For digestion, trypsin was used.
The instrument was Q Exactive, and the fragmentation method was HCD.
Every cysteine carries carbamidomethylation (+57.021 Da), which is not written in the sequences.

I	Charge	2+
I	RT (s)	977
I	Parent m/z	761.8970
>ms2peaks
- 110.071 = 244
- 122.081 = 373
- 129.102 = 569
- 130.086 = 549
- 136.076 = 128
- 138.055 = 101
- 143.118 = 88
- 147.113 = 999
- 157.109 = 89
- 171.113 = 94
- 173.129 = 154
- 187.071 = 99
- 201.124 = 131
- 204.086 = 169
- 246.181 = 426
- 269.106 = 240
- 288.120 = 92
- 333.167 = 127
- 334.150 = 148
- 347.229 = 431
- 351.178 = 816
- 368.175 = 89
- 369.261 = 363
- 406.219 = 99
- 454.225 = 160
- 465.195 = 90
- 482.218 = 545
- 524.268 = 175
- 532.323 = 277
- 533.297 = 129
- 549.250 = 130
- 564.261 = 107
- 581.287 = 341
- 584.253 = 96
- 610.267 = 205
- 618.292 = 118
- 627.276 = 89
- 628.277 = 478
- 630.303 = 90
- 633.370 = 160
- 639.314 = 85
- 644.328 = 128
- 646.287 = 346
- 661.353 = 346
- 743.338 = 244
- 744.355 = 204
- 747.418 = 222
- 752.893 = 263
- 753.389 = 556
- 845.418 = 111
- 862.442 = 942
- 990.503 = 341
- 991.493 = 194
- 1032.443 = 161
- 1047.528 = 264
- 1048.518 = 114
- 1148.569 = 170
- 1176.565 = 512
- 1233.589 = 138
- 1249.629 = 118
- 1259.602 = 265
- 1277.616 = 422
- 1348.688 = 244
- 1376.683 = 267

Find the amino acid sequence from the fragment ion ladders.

A neutral mass of 1521.779 Da follows from the precursor at m/z 761.8970 with charge 2+.

For the y series, read from the C-terminus and start from water plus a proton (19.018):
y1 147.113: +128.095 = K
y2 246.181: +99.068 = V
y3 347.229: +101.048 = T
y ion 533.297: +186.068 = possibly W, or A + D, or E + G (order not shown)
y ion 661.353: +128.056 = Q
Beyond the last y ion, up to the whole peptide (MH+): 861.43 = an open gap

b ions, from the N-terminus, starting at a proton (1.007):
b ion 369.261: +368.254 = an open gap
b ion 532.323: +163.062 = Y
b ion 633.370: +101.047 = T
b ion 747.418: +114.048 = N
b ion 862.442: +115.024 = D
b ion 990.503: +128.061 = Q
b ion 1047.528: +57.025 = G
b ion 1176.565: +129.037 = E
b ion 1277.616: +101.051 = T
b ion 1376.683: +99.067 = V
Gap from the last b ion to MH+ - H2O: 128.09 = K

From these steps alone: [gap 368.254]YTNDQGETVK.

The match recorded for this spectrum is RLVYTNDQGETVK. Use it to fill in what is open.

368.254 Da is RLV, whose residues add up to 368.254.
Whole peptide: calculated 1521.779 Da, measured 1521.779.

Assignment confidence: 99%
Peak assignments: y1-18 = 129.10 | y1-17 = 130.09 | Imm-Y = 136.08 | y1 = 147.11 | internal TV-28 = 173.13 | internal GE = 187.07 | internal TV = 201.12 | y2 = 246.18 | internal GET = 288.12 | y3 = 347.23 | b3 = 369.26 | b9^2+ = 524.27 | b4 = 532.32 | y5 = 533.30 | y11-18^2+ = 618.29 | b11-18^2+ = 630.30 | b5 = 633.37 | b11^2+ = 639.31 | y6-17 = 644.33 | y6 = 661.35 | b6 = 747.42 | prec-18^2+ = 752.89 | prec-17^2+ = 753.39 | b7-17 = 845.42 | b7 = 862.44 | b8 = 990.50 | b9 = 1047.53 | a10 = 1148.57 | b10 = 1176.57 | b11-18 = 1259.60 | b11 = 1277.62 | y12-18 = 1348.69 | b12 = 1376.68